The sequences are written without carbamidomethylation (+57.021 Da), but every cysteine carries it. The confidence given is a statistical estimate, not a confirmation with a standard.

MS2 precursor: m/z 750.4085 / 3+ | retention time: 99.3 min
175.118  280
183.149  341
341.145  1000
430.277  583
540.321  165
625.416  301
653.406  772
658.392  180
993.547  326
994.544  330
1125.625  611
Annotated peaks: 175.12 y_1 +R, 430.28 y_4 +AAI, 658.39 y_6 +LD, 1125.63 y_10, 540.32 b_6, 653.41 b_7 +L, 993.55 b_10 +PQD, 625.42 a_7, 341.15 internal PQD, 994.54 b_10 M+1
Matches: {"RGGLGVLPQDMPLQELDAAIR": 0.90}
Elemental formula: C97H165N29O30S; Precursor mass error: +1.7 ppm; Bonds covered: 7 of 20; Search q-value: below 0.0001; Order not fixed by the main ion series: R1-V6, P8-D10, P12-E15, L16-D17, A18-I20

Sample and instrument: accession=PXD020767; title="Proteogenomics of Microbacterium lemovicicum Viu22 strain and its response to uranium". This one is from Microbacterium sp. LEw-1055. Sample conditions: strain: Viu22. The peptides come from proteins digested with trypsin. Data acquired on Q Exactive HF.